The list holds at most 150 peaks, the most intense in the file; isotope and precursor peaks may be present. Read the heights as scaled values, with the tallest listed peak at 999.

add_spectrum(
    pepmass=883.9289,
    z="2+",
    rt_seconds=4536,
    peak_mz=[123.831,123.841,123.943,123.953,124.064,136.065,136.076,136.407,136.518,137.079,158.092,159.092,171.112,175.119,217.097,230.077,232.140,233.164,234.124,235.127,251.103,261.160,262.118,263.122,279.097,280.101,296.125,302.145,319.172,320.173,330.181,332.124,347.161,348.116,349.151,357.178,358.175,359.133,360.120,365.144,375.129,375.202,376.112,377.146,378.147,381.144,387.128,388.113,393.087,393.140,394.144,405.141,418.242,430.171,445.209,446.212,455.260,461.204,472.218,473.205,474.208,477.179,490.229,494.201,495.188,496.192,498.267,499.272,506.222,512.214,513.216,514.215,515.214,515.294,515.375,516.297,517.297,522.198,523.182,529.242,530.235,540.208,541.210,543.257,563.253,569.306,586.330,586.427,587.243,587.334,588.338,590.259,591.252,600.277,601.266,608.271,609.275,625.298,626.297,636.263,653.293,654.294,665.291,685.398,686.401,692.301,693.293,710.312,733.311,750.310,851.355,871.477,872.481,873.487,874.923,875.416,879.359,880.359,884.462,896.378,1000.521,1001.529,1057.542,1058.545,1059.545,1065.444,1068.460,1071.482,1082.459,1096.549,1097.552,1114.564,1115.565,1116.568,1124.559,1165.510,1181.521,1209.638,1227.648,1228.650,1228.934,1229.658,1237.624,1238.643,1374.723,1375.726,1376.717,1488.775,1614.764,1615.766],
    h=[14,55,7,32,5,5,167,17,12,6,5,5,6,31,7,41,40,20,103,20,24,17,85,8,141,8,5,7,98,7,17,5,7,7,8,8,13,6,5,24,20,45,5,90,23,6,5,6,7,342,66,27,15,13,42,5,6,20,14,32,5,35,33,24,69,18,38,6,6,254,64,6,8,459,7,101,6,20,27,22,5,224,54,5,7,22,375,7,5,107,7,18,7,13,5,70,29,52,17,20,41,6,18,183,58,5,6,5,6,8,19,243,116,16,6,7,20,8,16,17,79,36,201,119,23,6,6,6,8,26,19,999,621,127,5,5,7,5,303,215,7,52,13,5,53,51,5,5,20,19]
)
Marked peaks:
175.119 → y1
232.140 → y2
319.172 → y3
418.242 → y4
515.294 → y5
586.330 → y6
685.398 → y7
871.477 → y8
1000.521 → y9
1057.542 → y10
1114.564 → y11
1227.648 → y12
1374.723 → y13
279.097 → b2
393.140 → b3
540.208 → b4
653.293 → b5
710.312 → b6
896.378 → b8
1082.459 → b9
1181.521 → b10
158.092 → y1-NH3
302.145 → y3-NH3
498.267 → y5-NH3
569.306 → y6-NH3
1096.549 → y11-H2O
1209.638 → y12-H2O
375.129 → b3-H2O
376.112 → b3-NH3
522.198 → b4-H2O
523.182 → b4-NH3
636.263 → b5-NH3
692.301 → b6-H2O
693.293 → b6-NH3
750.310 → b7-NH3
879.359 → b8-NH3
251.103 → a2
365.144 → a3
512.214 → a4
625.298 → a5
874.923 → precursor-H2O++
875.416 → precursor-NH3++
171.112 → int. IG
230.077 → int. DN
233.164 → int. FI-CO
234.124 → int. NF-CO
261.160 → int. FI
262.118 → int. NF
357.178 → int. IGGE
375.202 → int. NFI
377.146 → int. DNF
430.171 → int. GGEW
472.218 → int. GEWV
490.229 → int. DNFI
136.076 → Imm-Y
159.092 → Imm-W
137.079 → Imm-Y isotope
235.127 → int. NF-CO isotope
263.122 → int. NF isotope
280.101 → b2 isotope
320.173 → y3 isotope
378.147 → int. DNF isotope
394.144 → b3 isotope
499.272 → y5-NH3 isotope
513.216 → a4 isotope
514.215 → a4 2nd isotope
516.297 → y5 isotope
517.297 → y5 2nd isotope
541.210 → b4 isotope
587.334 → y6 isotope
588.338 → y6 2nd isotope
626.297 → a5 isotope
654.294 → b5 isotope
686.401 → y7 isotope
872.481 → y8 isotope
873.487 → y8 2nd isotope
880.359 → b8-NH3 isotope
1001.529 → y9 isotope
1058.545 → y10 isotope
1059.545 → y10 2nd isotope
1097.552 → y11-H2O isotope
1115.565 → y11 isotope
1116.568 → y11 2nd isotope
1228.650 → y12 isotope
1229.658 → y12 2nd isotope
1375.726 → y13 isotope
First choice: YDNFIGGEWVAPVSGR, 99%
Chemical formula: C81H115N21O24 | Calculated monoisotopic mass: 1765.8424 Da | Mass error: +0.5 ppm | Explained intensity: 89% | Backbone bonds with an ion: 14 of 15 | Source protein: Aldehyde dehydrogenase (adh, A1B4L2) | Location: 21-36 | Species: Paracoccus denitrificans | Residues whose order the peaks leave open: Y1-D2

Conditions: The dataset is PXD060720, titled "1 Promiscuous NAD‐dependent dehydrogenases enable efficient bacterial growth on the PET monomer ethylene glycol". The analysed material came from Paracoccus denitrificans SD1. Recorded for this sample: material: cells. Proteins were subjected to digestion with trypsin. MS instrument: Orbitrap Exploris 480 | fragmentation: HCD.